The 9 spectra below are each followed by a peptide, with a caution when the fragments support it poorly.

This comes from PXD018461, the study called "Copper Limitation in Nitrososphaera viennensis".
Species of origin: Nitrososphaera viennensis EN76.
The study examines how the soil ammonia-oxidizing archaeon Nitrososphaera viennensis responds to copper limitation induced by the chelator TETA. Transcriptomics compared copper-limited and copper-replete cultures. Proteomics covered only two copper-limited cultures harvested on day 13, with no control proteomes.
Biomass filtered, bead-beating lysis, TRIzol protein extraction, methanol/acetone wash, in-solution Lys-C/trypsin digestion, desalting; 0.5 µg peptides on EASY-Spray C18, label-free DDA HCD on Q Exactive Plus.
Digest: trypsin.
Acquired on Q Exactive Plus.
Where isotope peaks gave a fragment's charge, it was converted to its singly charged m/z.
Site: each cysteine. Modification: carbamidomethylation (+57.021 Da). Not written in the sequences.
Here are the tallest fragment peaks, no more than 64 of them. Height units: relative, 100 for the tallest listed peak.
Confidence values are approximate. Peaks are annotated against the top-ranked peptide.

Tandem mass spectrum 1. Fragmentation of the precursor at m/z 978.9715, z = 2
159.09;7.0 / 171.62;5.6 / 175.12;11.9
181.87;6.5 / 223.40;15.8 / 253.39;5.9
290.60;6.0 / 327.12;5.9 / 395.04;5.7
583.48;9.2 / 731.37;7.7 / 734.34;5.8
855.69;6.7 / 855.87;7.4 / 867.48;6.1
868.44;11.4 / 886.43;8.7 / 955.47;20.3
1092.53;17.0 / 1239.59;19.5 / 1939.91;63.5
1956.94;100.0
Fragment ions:
175.12: y1
731.37: y6
868.44: y7
955.47: y8
1092.53: y9
1239.59: y10
1956.94: precursor
159.09: imm W
ID: WPGTYLFHSHGLQEER 0.90
Modifications: none; Calculated monoisotopic mass: 1955.9278 Da; Intensity explained: 55%

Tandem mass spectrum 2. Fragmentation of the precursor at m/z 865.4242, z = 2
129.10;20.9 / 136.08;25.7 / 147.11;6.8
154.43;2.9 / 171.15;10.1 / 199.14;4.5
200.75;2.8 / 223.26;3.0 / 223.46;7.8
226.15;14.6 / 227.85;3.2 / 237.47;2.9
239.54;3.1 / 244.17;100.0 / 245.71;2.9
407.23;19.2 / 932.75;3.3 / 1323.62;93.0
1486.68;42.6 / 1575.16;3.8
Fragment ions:
147.11: y1
244.17: y2
407.23: y3
199.14: b2
1323.62: b11
1486.68: b12
129.10: y1-H2O
226.15: y2-H2O
171.15: a2
136.08: imm Y
ID: VVEEVRYDFADYPK 0.90
Modifications: none; Calculated monoisotopic mass: 1728.8359 Da; Intensity explained: 90%

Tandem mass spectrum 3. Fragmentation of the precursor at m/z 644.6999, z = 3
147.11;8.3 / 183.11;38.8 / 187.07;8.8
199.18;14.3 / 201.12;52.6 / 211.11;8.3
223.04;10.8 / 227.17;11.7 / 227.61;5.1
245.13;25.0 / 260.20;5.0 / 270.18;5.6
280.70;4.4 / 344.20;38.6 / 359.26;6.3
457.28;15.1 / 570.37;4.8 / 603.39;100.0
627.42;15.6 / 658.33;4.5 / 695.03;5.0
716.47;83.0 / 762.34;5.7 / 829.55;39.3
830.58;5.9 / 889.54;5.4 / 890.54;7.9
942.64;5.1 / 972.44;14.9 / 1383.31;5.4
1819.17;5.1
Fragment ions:
147.11: y1
260.20: y2
359.26: y3
603.39: y5
716.47: y6
829.55: y7
942.64: y8
211.11: b2-H2O
972.44: b10-H2O
201.12: a2
187.07: int(GE)
199.18: int(LI-CO)
227.17: int(LI)
245.13: int(PF)
344.20: int(PFV)
457.28: int(LPFV)
ID: EVGDKFGAGELILPFVLK 0.90
Modifications: none; Calculated monoisotopic mass: 1931.0768 Da; Intensity explained: 77%

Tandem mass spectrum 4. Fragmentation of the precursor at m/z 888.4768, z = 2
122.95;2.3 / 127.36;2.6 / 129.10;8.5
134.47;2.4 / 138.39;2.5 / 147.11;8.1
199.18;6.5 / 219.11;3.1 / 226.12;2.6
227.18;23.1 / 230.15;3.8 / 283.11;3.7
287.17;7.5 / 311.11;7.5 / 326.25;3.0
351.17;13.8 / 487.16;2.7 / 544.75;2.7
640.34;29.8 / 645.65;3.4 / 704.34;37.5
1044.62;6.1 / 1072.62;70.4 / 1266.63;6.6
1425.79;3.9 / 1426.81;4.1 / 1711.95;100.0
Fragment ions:
147.11: y1
351.17: y3
704.34: y6
227.18: b2
326.25: b3
1072.62: b9
1425.79: b12
129.10: y1-H2O
230.15: y2-CH4SO
287.17: y3-CH4SO
640.34: y6-CH4SO
199.18: a2
1044.62: a9
226.12: int(PQ)
ID: ILVIDRNTFPQQGM[+15.9949]K 0.90
Modifications: oxidation on M14; Calculated monoisotopic mass: 1774.9400 Da; Intensity explained: 61%

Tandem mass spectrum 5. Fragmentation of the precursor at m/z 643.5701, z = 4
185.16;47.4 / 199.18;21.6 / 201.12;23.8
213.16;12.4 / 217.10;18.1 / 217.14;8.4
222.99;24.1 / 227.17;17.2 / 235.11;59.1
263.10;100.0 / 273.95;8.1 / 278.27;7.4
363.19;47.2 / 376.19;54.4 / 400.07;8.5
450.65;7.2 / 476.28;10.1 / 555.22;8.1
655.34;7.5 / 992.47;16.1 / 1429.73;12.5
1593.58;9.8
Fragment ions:
363.19: y3
476.28: y4
992.47: y17++
263.10: b2
376.19: b3
235.11: a2
185.16: int(LV-CO)
199.18: int(IL-CO)
201.12: int(VT)
213.16: int(LV)
227.17: int(IL)
ID: FDILVTMNAHSLDEMHQLISEK 0.60

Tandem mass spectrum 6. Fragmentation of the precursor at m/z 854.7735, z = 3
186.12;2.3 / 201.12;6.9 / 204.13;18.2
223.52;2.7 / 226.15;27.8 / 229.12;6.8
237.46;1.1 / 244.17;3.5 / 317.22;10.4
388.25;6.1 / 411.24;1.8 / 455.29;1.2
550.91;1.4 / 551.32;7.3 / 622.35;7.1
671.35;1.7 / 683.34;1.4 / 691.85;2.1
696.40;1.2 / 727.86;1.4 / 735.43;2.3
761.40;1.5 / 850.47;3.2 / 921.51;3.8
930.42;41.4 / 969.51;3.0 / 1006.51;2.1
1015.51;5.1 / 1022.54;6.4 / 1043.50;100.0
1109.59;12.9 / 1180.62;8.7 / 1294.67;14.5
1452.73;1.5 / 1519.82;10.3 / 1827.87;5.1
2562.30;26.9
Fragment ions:
204.13: y2
317.22: y3
388.25: y4
551.32: y5
622.35: y6
735.43: y7
850.47: y8
921.51: y9
1022.54: y10
1109.59: y11
1180.62: y12
1294.67: y13
1519.82: y15
229.12: b2
930.42: b8
1043.50: b9
691.85: b12++
1827.87: b17
1006.51: b19++
186.12: y2-H2O
683.34: b12-NH3++
201.12: a2
1015.51: a9
2562.30: precursor
226.15: int(PK)
411.24: int(PKNA)
ID: DIAERSEEIPKNASTADIAYALGK 0.99
Modifications: none; Calculated monoisotopic mass: 2561.2973 Da; Intensity explained: 94%

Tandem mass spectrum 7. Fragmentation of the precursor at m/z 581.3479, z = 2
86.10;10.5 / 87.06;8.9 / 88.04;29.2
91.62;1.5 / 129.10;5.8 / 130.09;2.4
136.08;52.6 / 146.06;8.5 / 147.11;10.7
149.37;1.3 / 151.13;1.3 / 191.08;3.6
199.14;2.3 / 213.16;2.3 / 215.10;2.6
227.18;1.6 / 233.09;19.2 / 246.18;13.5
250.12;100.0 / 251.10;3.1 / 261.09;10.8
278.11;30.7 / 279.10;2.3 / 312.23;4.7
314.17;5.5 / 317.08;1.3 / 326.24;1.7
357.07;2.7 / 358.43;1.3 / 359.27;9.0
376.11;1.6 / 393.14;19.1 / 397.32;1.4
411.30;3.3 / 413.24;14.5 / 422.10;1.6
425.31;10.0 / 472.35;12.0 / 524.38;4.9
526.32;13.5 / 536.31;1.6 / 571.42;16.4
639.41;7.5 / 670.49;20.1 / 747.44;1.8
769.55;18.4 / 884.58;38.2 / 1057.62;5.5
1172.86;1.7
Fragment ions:
147.11: y1
246.18: y2
359.27: y3
472.35: y4
571.42: y5
670.49: y6
769.55: y7
884.58: y8
278.11: b2
393.14: b3
129.10: y1-H2O
130.09: y1-NH3
261.09: b2-NH3
376.11: b3-NH3
87.06: a1
250.12: a2
199.14: int(VV)
213.16: int(VL)
215.10: int(DV)
227.18: int(LL)
251.10: int(YD-CO)
279.10: int(YD)
312.23: int(VVL)
314.17: int(DVV)
326.24: int(VLL)
411.30: int(VVVL)
413.24: int(DVVV)
425.31: int(VVLL)
86.10: imm L/I
88.04: imm D
136.08: imm Y
ID: NYDVVVLLVK 0.99
Modifications: none; Calculated monoisotopic mass: 1160.6805 Da; Intensity explained: 85%

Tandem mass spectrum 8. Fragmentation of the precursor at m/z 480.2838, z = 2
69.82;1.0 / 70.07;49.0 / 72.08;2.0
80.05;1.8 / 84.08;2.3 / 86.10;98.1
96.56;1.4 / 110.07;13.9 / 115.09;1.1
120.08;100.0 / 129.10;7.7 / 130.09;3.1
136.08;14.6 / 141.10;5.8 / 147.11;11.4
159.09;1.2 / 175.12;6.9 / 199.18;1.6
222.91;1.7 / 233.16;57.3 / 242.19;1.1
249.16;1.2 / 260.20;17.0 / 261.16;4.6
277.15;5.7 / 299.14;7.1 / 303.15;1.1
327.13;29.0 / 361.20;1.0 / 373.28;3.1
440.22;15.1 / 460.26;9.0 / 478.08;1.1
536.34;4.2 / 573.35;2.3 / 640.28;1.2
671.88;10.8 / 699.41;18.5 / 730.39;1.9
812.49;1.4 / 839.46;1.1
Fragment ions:
147.11: y1
260.20: y2
373.28: y3
536.34: y4
699.41: y5
812.49: y6
261.16: b2
129.10: y1-H2O
130.09: y1-NH3
242.19: y2-H2O
233.16: a2
249.16: int(IY-CO)
277.15: int(IY)
299.14: int(YY-CO)
327.13: int(YY)
440.22: int(IYY)
84.08: imm K-NH3
86.10: imm L/I
120.08: imm F
136.08: imm Y
ID: FIYYIIK 0.99
Modifications: none; Calculated monoisotopic mass: 958.5528 Da; Intensity explained: 78%

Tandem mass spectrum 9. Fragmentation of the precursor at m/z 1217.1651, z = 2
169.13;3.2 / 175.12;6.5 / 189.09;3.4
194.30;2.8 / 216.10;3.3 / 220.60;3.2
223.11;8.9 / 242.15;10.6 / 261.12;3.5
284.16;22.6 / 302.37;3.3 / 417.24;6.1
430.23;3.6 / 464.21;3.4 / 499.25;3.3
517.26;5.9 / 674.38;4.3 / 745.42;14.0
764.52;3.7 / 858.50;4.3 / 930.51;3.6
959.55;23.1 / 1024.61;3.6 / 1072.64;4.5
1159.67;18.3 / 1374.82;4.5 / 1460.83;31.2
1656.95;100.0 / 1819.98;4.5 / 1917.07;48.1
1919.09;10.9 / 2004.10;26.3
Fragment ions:
175.12: y1
417.24: y3
674.38: y6
745.42: y7
858.50: y8
959.55: y9
1072.64: y10
1159.67: y11
1460.83: y14
1656.95: y16
1917.07: y18
2004.10: y19
189.09: b2
430.23: b4
517.26: b5
284.16: b3-H2O
499.25: b5-H2O
216.10: int(QS)
242.15: int(IQ)
261.12: int(PY)
ID: STIQSPYPVSTLSLTIATGVLER 0.99
Modifications: none; Calculated monoisotopic mass: 2432.3163 Da; Intensity explained: 86%